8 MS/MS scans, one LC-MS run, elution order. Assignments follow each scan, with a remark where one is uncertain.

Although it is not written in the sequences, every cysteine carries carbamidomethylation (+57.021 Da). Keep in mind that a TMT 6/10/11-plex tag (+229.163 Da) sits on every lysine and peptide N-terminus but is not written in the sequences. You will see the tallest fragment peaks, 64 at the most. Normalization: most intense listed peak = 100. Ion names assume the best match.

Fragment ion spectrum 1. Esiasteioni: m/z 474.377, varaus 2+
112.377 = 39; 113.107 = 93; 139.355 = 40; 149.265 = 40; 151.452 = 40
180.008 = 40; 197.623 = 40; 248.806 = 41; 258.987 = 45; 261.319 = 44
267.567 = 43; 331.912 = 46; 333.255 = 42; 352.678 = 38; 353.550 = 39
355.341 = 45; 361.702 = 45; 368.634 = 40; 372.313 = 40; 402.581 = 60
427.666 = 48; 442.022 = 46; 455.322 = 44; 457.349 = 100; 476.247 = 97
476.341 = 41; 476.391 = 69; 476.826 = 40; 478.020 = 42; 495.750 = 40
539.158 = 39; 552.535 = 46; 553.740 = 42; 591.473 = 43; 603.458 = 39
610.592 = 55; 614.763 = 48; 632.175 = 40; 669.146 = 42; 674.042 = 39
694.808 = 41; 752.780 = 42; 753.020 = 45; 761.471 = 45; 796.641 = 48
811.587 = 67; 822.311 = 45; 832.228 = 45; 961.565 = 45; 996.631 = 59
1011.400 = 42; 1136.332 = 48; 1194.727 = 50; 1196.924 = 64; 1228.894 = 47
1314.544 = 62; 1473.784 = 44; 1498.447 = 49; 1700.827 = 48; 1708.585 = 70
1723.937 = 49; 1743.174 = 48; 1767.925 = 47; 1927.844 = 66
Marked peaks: -
Suggested sequence: no confident match

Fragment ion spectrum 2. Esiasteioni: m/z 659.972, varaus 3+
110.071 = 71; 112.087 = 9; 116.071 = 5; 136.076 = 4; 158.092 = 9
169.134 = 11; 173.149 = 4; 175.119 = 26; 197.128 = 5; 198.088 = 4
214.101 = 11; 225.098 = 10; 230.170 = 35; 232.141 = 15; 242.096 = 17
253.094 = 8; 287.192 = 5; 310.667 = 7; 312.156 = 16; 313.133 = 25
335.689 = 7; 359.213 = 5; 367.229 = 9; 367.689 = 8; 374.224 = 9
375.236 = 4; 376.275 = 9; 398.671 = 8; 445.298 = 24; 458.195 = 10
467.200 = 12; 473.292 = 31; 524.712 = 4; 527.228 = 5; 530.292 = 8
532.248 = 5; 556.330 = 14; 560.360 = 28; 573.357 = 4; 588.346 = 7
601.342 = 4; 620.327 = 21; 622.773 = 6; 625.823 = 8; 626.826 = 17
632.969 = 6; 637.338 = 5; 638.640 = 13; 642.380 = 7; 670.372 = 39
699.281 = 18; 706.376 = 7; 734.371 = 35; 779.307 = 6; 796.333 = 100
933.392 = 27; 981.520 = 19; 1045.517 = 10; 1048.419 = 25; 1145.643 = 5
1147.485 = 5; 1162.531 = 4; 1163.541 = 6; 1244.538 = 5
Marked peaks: -
Suggested sequence: no peptide assigned

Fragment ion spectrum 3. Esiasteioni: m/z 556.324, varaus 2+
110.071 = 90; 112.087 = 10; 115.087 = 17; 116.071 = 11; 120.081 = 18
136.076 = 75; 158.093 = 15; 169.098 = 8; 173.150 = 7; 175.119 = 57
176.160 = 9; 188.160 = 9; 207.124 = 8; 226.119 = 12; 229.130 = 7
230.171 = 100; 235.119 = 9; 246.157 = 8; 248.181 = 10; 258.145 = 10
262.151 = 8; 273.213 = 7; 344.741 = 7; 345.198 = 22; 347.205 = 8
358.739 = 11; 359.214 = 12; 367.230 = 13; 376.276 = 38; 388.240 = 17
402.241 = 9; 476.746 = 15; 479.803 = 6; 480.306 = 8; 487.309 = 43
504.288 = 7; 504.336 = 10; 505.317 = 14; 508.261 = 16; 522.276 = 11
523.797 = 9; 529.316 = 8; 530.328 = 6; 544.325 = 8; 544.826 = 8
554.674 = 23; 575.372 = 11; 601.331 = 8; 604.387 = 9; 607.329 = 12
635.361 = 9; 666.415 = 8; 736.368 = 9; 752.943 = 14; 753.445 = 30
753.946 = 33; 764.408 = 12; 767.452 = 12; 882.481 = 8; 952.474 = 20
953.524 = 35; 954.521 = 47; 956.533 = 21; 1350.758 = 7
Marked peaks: -
Suggested sequence: no reliable match

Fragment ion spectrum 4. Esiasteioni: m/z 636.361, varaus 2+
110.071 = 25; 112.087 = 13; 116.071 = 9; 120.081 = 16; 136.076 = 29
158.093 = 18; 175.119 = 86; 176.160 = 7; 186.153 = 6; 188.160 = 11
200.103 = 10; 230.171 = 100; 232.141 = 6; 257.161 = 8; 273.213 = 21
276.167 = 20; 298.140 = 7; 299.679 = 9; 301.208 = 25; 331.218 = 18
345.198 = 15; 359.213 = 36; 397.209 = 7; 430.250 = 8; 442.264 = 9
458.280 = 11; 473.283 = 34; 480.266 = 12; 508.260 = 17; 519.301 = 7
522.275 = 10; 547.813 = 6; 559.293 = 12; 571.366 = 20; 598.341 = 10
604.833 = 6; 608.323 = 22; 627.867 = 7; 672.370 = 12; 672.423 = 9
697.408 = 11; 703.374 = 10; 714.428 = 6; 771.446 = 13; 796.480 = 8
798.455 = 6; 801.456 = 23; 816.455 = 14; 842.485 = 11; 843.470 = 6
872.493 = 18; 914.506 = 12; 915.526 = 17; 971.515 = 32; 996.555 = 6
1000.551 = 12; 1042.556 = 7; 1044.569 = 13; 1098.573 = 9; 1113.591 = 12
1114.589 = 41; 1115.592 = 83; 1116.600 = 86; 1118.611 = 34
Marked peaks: 175.119 -> y1 +R, 276.167 -> y2 +T, 971.515 -> y9, 301.208 -> b1 +A, 598.341 -> b4 +PAE, 697.408 -> b5 +V, 796.480 -> b6 +V, 996.555 -> b8 +AE, 158.093 -> y1-NH3, 273.213 -> a1, 298.140 -> internal-PAE, 397.209 -> internal-PAEV, 112.087 -> Imm-R-NH3, 230.171 -> cleaved tag
Suggested sequence: APAEVVAETR (0.95)
Protein's organism: Synechococcus sp.

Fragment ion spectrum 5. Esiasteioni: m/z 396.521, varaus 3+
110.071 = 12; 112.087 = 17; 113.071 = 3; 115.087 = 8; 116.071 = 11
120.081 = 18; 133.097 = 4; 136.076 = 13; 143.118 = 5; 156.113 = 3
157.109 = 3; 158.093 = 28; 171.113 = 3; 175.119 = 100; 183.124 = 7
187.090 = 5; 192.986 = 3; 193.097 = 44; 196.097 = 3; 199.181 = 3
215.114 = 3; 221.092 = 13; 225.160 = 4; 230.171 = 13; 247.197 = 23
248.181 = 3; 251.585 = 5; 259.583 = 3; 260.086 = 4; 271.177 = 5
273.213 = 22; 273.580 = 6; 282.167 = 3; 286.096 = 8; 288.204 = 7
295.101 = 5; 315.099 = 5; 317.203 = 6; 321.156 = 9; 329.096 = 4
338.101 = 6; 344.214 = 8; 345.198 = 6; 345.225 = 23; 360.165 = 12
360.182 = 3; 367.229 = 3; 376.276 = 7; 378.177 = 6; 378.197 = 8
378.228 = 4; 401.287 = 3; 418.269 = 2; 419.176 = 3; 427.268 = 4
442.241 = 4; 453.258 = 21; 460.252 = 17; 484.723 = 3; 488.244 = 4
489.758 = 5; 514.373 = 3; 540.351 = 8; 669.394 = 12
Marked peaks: -
Suggested sequence: no peptide assigned

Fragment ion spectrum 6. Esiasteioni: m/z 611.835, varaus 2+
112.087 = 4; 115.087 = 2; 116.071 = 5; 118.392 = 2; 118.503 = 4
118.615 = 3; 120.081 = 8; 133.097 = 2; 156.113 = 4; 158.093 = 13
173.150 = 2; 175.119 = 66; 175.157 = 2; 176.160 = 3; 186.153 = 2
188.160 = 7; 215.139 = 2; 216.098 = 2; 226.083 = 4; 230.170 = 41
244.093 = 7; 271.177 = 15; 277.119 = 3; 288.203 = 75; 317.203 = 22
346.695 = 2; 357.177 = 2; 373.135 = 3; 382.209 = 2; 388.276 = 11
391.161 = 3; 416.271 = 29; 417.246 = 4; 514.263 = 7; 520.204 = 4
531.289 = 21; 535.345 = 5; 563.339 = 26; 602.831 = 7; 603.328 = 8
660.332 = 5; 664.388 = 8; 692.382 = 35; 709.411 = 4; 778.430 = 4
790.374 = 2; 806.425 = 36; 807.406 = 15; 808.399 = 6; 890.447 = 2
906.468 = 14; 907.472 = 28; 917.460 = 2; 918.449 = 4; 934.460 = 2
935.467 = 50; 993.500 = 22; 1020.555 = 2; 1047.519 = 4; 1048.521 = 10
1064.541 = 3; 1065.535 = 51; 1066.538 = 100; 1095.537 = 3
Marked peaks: -
Suggested sequence: no reliable match

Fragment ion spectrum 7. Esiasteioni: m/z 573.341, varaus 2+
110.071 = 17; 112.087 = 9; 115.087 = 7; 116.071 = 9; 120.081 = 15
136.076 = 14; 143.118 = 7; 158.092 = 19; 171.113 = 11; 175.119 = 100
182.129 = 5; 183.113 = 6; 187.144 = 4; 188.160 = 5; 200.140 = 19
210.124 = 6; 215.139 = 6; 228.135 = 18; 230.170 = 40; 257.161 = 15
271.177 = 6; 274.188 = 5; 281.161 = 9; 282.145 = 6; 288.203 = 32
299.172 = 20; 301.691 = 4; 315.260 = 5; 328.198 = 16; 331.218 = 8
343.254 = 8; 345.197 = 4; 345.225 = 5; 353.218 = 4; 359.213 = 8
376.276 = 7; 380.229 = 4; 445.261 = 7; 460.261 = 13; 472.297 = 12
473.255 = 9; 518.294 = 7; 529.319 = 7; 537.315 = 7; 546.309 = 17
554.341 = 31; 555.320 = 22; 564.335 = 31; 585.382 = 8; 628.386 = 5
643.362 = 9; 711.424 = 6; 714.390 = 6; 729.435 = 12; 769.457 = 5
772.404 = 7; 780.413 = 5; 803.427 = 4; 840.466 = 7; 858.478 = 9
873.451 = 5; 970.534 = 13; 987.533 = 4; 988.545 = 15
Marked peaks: 175.119 -> y1 +R, 288.203 -> y2 +L, 345.225 -> y3 +G, 803.427 -> y7, 343.254 -> b1 +L, 472.297 -> b2 +E, 585.382 -> b3 +I, 858.478 -> b6 +ESG, 158.092 -> y1-NH3, 271.177 -> y2-NH3, 328.198 -> y3-NH3, 840.466 -> b6-H2O, 315.260 -> a1, 564.335 -> precursor-H2O²⁺, 112.087 -> Imm-R-NH3, 230.170 -> cleaved tag
Suggested sequence: LEIESGLR (0.90)

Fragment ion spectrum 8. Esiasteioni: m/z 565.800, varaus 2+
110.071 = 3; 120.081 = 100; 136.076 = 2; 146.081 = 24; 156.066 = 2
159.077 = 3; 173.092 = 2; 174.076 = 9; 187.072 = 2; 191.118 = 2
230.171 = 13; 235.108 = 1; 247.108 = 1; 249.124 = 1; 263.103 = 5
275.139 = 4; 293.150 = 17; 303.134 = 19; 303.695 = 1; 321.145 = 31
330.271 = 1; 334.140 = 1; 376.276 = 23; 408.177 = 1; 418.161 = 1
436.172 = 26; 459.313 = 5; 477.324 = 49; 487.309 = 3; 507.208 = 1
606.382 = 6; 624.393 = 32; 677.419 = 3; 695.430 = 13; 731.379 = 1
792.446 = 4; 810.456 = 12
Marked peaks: -
Suggested sequence: no peptide assigned

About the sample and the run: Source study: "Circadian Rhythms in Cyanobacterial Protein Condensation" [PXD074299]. The sample was sourced from Synechococcus elongatus PCC 7942 = FACHB-805. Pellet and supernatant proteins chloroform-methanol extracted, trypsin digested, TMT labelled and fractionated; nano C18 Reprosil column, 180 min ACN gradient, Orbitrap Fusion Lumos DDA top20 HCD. Experimental condition: strain: PCC 7942; time: dawn; extract: soluble supernatant fraction. Protease for the digest: trypsin. Acquired on Orbitrap Fusion Lumos with HCD.